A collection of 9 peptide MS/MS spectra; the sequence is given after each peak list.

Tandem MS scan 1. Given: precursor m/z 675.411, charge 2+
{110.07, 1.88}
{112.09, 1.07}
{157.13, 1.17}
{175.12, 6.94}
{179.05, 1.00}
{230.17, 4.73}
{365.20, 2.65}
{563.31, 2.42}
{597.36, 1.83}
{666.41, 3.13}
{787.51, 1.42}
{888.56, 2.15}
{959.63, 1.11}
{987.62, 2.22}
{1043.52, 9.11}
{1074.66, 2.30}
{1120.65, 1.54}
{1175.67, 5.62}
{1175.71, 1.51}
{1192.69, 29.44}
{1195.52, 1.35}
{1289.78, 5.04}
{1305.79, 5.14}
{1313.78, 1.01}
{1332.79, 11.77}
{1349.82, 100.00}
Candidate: (tmt)-AK(tmt)ETVSTR (0.90)
Chemical formula: C52[13C]8H106N14[15N]2O18
Annotation: y1 175.12 | y5 563.31 | b3 787.51 | b4 888.56 | b5 987.62 | b6 1074.66 | b7 1175.71 | a5 959.63 | precursor-H2O 2+ 666.41 | precursor 1349.82 | imm R-NH3 112.09 | whole tag 230.17

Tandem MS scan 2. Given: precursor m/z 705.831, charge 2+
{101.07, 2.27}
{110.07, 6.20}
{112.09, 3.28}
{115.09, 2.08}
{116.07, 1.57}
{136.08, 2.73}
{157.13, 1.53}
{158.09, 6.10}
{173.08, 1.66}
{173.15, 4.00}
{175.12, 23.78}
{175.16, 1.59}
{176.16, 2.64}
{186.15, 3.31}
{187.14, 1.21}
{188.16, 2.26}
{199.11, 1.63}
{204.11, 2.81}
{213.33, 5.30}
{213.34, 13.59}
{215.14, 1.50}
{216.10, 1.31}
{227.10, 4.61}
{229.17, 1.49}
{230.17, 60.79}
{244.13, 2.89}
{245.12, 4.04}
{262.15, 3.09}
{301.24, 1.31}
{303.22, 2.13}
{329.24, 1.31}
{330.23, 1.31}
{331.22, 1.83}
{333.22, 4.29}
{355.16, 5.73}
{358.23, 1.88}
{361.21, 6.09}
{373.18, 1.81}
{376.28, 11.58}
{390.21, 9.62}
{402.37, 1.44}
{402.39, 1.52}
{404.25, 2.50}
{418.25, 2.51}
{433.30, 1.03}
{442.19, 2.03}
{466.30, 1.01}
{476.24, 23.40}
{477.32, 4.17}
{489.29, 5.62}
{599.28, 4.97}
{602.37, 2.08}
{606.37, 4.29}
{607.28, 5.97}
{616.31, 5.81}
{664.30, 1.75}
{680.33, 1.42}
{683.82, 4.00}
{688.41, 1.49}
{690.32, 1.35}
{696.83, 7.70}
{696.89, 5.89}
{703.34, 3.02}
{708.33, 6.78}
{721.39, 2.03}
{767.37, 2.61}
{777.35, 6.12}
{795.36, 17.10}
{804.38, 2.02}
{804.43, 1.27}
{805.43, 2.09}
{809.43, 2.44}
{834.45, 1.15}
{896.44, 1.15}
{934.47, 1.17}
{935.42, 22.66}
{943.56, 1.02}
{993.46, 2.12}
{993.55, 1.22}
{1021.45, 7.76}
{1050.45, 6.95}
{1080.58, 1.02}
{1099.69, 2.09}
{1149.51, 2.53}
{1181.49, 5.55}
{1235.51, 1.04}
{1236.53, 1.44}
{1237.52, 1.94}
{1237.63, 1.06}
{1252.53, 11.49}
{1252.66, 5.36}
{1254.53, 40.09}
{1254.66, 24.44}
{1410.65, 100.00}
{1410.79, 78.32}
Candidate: (tmt)-MDMTSPEQSR (0.99)
Chemical formula: C53[13C]4H96N15[15N]O21S2
Annotation: y1 175.12 | y2 262.15 | y3 390.21 | y5 616.31 | y6 703.34 | y7 804.38 | y8 935.42 | y9 1050.45 | b1 361.21 | b2 476.24 | b3 607.28 | b4 708.33 | b5 795.36 | b7 1021.45 | b8 1149.51 | y1-NH3 158.09 | y2-NH3 245.12 | y3-NH3 373.18 | y5-NH3 599.28 | b4-H2O 690.32 | b5-H2O 777.35 | a1 333.22 | a4 680.33 | a5 767.37 | a7 993.46 | precursor-H2O 2+ 696.83 | precursor 1410.65 | int. PEQ 355.16 | int. SPEQ 442.19 | imm Q 101.07 | imm R-NH3 112.09 | whole tag 230.17

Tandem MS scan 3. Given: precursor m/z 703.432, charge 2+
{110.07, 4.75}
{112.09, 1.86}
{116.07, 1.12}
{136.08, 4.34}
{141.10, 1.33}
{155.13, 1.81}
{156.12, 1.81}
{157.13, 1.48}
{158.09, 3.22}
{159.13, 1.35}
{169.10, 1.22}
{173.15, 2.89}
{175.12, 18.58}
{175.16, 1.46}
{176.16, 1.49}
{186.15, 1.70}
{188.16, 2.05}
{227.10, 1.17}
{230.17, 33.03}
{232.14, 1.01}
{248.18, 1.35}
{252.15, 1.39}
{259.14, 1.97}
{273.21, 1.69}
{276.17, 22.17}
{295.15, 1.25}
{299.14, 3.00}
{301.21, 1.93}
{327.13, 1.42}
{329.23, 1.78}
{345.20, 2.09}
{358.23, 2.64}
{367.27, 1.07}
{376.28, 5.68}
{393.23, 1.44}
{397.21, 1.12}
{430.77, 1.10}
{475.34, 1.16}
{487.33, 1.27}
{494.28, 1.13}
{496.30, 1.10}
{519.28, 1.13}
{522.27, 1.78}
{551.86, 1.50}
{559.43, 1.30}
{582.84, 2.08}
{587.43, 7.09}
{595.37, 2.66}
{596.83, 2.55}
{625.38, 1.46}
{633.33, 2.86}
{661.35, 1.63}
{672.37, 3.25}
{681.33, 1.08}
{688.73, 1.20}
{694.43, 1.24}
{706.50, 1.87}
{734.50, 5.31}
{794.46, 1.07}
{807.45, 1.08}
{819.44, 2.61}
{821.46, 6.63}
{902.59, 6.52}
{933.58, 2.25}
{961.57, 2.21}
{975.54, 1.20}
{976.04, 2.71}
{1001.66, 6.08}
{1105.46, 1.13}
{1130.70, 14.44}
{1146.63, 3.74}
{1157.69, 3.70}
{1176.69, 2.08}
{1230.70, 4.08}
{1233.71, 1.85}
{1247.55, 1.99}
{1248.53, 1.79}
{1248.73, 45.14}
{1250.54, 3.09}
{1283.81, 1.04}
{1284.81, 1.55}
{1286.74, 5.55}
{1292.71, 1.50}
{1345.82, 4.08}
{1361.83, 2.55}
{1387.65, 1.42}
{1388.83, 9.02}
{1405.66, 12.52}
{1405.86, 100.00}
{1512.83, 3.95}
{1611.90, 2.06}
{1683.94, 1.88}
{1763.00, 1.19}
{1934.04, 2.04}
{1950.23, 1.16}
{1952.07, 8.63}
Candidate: (tmt)-K(tmt)FPAVETR (0.99)
Chemical formula: C59[13C]8H110N14[15N]2O16
Annotation: y1 175.12 | y2 276.17 | y6 672.37 | y7 819.44 | b1 587.43 | b2 734.50 | b4 902.59 | b5 1001.66 | b6 1130.70 | y1-NH3 158.09 | y2-NH3 259.14 | a1 559.43 | a2 706.50 | precursor-H2O 2+ 694.43 | precursor 1405.86 | int. PAVE 397.21 | imm R-NH3 112.09 | whole tag 230.17

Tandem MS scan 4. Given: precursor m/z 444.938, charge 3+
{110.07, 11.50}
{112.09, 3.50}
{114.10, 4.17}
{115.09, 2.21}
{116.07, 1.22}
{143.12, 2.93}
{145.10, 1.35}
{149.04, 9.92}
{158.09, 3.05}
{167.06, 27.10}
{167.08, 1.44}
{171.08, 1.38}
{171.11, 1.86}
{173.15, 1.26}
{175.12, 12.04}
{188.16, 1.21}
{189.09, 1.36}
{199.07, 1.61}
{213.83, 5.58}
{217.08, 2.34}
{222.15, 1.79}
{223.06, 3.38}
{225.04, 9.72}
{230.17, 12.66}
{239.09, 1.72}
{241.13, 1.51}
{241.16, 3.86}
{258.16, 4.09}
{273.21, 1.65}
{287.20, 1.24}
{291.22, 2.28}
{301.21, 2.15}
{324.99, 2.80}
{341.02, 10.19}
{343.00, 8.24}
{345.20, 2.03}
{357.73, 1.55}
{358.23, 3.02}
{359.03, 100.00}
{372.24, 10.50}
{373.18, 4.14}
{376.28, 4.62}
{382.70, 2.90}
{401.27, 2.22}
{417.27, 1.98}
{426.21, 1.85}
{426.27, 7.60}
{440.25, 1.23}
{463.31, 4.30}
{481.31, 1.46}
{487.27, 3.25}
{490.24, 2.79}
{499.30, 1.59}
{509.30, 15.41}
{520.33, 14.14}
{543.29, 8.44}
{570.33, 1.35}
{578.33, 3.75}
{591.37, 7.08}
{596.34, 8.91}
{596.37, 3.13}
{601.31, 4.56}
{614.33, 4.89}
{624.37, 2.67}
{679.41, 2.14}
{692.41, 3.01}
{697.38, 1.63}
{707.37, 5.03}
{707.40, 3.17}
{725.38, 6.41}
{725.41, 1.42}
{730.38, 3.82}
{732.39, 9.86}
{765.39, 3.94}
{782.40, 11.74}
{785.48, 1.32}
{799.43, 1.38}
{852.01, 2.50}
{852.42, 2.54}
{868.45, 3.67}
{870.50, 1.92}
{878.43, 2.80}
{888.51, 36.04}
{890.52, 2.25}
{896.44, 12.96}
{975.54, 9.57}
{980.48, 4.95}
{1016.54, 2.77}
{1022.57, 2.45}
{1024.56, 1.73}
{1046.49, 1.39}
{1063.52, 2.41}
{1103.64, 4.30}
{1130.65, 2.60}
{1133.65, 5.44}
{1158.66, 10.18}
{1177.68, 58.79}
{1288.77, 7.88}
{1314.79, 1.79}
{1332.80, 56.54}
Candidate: (tmt)-GRPTTAGSK(tmt) (0.90)
Chemical formula: C51[13C]8H103N15[15N]2O17
Annotation: y1 376.28 | y2 463.31 | y3 520.33 | y4 591.37 | y5 692.41 | y7 890.52 | b2 2+ 222.15 | b7 870.50 | b2-NH3 426.27 | b4-NH3 624.37 | b5-NH3 725.41 | precursor 1332.80 | imm R-NH3 112.09 | whole tag 230.17

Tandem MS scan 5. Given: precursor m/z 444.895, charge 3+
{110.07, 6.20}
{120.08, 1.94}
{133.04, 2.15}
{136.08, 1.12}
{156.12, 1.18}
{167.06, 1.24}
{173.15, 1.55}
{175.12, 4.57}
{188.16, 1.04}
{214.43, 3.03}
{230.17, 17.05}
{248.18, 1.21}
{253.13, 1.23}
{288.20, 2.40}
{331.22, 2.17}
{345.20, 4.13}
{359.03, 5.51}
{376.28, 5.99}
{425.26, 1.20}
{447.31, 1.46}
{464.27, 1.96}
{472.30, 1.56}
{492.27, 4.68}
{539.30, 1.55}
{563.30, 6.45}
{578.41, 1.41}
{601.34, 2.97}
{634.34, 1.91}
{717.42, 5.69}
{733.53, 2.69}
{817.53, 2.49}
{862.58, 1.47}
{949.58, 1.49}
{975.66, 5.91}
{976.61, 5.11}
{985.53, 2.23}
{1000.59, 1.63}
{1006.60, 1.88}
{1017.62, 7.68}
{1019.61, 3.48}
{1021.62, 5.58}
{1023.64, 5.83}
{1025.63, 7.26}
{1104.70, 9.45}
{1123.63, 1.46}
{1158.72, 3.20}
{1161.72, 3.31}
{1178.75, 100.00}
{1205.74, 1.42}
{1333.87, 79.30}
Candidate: (tmt)-DFAAC(cam)NHLR (0.90)
Chemical formula: C54[13C]4H90N17[15N]O16S
Annotation: y1 175.12 | y2 288.20 | y3 425.26 | y4 539.30 | b1 345.20 | b2 492.27 | b3 563.30 | b4 634.34 | a2 464.27 | imm H 110.07 | imm F 120.08 | imm C(cam) 133.04 | whole tag 230.17

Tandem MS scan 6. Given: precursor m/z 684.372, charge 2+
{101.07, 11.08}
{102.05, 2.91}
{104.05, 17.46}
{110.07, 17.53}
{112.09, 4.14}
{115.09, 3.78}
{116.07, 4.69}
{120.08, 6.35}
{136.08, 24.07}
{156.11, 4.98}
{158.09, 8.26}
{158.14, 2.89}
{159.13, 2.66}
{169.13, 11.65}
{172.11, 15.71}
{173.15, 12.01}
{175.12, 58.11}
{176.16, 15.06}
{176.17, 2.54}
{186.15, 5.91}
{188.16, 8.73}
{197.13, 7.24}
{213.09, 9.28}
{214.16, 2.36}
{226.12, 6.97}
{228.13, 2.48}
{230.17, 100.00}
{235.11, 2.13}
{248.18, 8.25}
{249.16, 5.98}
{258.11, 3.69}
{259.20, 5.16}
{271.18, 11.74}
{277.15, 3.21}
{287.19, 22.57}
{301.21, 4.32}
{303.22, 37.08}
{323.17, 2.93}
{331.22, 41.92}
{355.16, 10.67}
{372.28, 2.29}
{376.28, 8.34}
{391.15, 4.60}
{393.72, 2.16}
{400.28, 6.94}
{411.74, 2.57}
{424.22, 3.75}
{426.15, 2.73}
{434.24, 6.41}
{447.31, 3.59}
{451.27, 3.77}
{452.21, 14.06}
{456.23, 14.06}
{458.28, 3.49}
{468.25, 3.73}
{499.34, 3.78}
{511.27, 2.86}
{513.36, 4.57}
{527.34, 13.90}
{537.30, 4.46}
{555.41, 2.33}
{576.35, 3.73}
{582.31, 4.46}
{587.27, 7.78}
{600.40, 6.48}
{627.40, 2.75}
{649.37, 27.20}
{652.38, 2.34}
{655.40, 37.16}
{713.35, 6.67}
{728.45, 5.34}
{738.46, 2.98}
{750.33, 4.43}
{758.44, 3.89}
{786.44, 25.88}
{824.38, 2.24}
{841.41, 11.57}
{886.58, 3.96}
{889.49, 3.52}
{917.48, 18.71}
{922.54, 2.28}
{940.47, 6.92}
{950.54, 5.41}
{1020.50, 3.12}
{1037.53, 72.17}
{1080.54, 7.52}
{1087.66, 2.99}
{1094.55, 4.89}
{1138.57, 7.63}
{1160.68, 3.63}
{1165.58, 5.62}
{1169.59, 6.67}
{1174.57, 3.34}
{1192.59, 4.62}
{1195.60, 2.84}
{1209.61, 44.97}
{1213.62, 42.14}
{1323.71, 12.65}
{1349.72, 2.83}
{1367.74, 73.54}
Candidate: (tmt)-TPVQMMYLR (0.99)
Chemical formula: C58[13C]4H103N14[15N]O15S2
Annotation: y1 175.12 | y3 451.27 | y4 582.31 | y5 713.35 | y6 841.41 | y7 940.47 | y8 1037.53 | b1 331.22 | b3 527.34 | b4 655.40 | b5 786.44 | b6 917.48 | b7 1080.54 | y1-NH3 158.09 | y2-NH3 271.18 | y3-NH3 434.24 | y6-NH3 824.38 | y8-NH3 1020.50 | a1 303.22 | a2 400.28 | a3 499.34 | a4 627.40 | a5 758.44 | a6 889.49 | precursor 1367.74 | int. QMM 391.15 | int. MMY 426.15 | int. PVQM 456.23 | int. PVQMM 587.27 | int. PVQMMY 750.33 | imm Q 101.07 | imm M 104.05 | imm R-NH3 112.09 | imm Y 136.08 | whole tag 230.17

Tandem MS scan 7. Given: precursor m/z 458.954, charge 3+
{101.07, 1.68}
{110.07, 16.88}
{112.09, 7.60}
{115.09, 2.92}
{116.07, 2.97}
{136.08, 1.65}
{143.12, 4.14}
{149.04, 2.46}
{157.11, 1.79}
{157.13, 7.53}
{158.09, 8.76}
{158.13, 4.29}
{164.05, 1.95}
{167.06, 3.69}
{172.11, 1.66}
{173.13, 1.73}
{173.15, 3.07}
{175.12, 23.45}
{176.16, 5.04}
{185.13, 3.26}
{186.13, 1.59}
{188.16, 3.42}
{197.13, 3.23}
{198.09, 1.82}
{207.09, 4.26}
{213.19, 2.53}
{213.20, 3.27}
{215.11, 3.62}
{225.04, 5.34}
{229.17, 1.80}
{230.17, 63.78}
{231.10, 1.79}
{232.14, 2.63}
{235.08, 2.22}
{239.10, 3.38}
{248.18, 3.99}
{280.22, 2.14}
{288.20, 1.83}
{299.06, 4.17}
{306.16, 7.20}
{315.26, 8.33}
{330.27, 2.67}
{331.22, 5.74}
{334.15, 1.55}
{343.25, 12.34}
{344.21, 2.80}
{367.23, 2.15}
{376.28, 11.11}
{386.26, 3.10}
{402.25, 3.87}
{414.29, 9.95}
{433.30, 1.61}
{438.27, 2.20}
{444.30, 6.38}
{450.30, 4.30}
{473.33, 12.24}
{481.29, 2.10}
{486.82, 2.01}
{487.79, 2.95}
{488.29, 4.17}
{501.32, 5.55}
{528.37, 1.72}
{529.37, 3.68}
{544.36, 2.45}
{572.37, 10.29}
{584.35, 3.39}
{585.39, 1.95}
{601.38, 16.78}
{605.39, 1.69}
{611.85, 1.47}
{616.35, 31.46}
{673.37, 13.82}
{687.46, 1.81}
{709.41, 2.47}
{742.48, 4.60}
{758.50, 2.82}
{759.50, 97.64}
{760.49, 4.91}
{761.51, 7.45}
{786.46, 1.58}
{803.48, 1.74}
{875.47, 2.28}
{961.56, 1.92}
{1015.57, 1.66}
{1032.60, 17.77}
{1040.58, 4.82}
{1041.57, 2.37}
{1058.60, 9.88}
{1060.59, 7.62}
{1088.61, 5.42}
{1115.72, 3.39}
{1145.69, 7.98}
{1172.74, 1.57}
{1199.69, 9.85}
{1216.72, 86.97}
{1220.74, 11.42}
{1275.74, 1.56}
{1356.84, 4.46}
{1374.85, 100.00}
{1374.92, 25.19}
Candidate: (tmt)-IASDGLK(tmt)GR (0.99)
Chemical formula: C54[13C]8H109N15[15N]2O17
Annotation: y1 175.12 | y2 232.14 | y5 759.50 | y7 961.56 | y7 2+ 481.29 | y8 1032.60 | b1 343.25 | b2 414.29 | b3 501.32 | b4 616.35 | b5 673.37 | b6 786.46 | y1-H2O 157.11 | y1-NH3 158.09 | y2-NH3 215.11 | y5-NH3 742.48 | y8-NH3 1015.57 | a1 315.26 | a3 473.33 | precursor 1374.85 | int. GLK(tmt) 528.37 | imm R-NH3 112.09 | whole tag 230.17

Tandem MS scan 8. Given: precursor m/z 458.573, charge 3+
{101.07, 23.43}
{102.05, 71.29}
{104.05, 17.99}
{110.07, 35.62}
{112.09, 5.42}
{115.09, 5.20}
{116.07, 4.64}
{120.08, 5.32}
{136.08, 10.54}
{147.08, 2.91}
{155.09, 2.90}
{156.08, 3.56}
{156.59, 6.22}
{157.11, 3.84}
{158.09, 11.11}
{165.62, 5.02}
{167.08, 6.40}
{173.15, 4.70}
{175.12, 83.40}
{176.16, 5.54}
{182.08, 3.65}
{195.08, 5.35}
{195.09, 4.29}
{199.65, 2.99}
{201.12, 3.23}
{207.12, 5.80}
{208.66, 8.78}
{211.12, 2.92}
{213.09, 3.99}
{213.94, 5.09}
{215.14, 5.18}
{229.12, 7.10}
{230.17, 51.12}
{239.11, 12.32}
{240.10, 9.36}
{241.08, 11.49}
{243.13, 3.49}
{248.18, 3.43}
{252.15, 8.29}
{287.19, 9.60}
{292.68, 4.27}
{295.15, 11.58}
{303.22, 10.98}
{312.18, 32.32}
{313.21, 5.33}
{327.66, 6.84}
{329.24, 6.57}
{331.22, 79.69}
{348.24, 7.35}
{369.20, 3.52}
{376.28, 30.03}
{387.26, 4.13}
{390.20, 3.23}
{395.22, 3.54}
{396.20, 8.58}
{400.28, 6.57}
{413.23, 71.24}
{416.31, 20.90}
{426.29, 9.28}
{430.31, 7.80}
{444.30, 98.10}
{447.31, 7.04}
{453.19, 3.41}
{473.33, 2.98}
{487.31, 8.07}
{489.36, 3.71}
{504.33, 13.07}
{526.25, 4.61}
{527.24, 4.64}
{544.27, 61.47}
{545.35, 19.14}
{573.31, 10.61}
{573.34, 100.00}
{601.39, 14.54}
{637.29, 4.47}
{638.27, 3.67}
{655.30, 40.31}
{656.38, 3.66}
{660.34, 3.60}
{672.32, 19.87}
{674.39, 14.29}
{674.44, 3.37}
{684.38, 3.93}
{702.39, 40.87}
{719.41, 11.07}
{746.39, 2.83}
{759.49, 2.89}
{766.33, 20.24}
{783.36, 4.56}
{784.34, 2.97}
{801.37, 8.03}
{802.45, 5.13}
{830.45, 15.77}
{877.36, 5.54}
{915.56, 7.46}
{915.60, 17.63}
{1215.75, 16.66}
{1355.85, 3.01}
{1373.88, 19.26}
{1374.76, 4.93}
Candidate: (tmt)-TIEEQMTHR (0.99)
Chemical formula: C54[13C]4H97N16[15N]O19S
Annotation: y1 175.12 | y2 312.18 | y2 2+ 156.59 | y3 413.23 | y3 2+ 207.12 | y4 544.27 | y5 672.32 | y6 801.37 | b1 331.22 | b2 444.30 | b3 573.34 | b4 702.39 | b5 830.45 | y1-H2O 157.11 | y1-NH3 158.09 | y2-NH3 295.15 | y3-H2O 395.22 | y3-NH3 396.20 | y4-H2O 526.25 | y4-NH3 527.24 | y5-NH3 655.30 | y5-H2O 2+ 327.66 | y6-H2O 783.36 | y6-NH3 784.34 | b2-H2O 426.29 | b4-H2O 684.38 | a1 303.22 | a2 416.31 | a3 545.35 | a4 674.39 | a5 802.45 | int. TH-CO 211.12 | int. IE-CO 215.14 | int. TH 239.11 | int. IE 243.13 | imm Q 101.07 | imm E 102.05 | imm M 104.05 | imm H 110.07 | imm R-NH3 112.09 | whole tag 230.17

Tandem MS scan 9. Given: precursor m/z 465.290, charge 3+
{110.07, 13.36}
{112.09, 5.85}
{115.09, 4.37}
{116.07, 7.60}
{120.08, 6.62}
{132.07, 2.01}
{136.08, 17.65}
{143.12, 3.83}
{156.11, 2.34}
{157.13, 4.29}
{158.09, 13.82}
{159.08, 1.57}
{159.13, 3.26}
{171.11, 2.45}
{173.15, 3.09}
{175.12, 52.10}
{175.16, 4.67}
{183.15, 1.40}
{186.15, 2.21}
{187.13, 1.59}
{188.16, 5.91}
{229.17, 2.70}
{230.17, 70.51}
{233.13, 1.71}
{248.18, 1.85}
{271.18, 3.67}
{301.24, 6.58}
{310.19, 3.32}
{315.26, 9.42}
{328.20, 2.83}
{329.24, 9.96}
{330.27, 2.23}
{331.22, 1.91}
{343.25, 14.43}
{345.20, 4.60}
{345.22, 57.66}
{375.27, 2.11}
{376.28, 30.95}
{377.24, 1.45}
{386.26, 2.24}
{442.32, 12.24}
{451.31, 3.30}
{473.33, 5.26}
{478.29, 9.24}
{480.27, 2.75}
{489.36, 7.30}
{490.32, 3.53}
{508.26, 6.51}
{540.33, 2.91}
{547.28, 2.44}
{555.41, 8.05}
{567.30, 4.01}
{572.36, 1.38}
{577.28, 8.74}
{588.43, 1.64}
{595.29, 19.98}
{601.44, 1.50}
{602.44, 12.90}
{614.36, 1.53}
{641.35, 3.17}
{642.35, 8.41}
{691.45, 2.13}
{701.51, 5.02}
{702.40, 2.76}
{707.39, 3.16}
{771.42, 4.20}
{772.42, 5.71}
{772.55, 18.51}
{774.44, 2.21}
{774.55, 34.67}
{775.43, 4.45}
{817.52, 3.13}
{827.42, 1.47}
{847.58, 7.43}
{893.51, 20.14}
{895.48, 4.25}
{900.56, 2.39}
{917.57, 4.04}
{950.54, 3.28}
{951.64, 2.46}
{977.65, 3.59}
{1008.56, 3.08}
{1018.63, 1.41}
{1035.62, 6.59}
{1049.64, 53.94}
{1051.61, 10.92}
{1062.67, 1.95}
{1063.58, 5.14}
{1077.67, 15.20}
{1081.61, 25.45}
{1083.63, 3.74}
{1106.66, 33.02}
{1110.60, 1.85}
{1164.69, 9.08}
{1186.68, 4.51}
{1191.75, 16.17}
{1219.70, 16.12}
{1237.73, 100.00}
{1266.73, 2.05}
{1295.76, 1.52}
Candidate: (tmt)-IFK(tmt)SDGLR (0.98)
Chemical formula: C58[13C]8H110N14[15N]2O16
Annotation: y1 175.12 | y3 345.22 | y5 547.28 | y7 1051.61 | b1 343.25 | b2 490.32 | b3 847.58 | b5 1049.64 | b6 1106.66 | y1-NH3 158.09 | y2-NH3 271.18 | y3-NH3 328.20 | a1 315.26 | int. FK(tmt)SD 707.39 | imm R-NH3 112.09 | imm F 120.08 | whole tag 230.17

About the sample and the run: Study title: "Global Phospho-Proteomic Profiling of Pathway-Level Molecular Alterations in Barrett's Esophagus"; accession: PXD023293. Sample organism: Homo sapiens. Protein digestion was performed with trypsin. Source instrument: Q Exactive HF-X. Where isotope peaks gave a fragment's charge, it was converted to its singly charged m/z.